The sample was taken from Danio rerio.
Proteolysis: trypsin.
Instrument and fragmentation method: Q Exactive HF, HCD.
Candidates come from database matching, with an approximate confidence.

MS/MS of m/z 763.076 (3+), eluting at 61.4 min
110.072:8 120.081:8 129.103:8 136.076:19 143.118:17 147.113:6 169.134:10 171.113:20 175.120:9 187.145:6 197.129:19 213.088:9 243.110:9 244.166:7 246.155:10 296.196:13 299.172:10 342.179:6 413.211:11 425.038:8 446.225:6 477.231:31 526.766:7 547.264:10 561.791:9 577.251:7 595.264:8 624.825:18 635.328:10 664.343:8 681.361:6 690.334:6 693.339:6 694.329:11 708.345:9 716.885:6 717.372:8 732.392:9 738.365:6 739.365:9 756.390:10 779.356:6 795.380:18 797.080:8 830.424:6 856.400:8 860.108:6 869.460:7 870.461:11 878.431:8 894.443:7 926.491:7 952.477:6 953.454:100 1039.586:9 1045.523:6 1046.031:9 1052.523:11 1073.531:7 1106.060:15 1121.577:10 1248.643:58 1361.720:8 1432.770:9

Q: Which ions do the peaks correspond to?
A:
m/z 953.45: y7
m/z 1248.64: y10
m/z 477.23: y7 2+
m/z 171.11: b2
m/z 197.13: internal PV
m/z 136.08: imm(Y)
m/z 624.83: y10 2+
m/z 143.12: a2
m/z 296.20: internal PVV
m/z 1052.52: y8
m/z 169.13: internal PV-CO
m/z 299.17: internal QVA
m/z 756.39: b7
m/z 547.26: y4-NH3
m/z 243.11: internal NQ
m/z 739.37: b7-NH3
m/z 1432.77: y12
m/z 1039.59: b10
m/z 175.12: y1
m/z 856.40: y6
m/z 1361.72: y11
m/z 526.77: y8 2+
m/z 926.49: b9
m/z 342.18: internal NQV
m/z 681.36: y11 2+
m/z 693.34: y5
m/z 716.89: y12 2+

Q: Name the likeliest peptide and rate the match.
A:
#1 VAETLNQVALPVVPYETC(+57.02)KR, high, 99%

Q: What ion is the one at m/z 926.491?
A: You are looking at b9 at m/z 926.491, which corresponds to the first 9 residues (VAETLNQVA), charge 1+.

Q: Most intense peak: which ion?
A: At m/z 953.454 the ion is y7, which denotes the last 7 residues (PYETCKR), charge 1+.

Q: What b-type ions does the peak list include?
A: b2, b7, b9 and b10.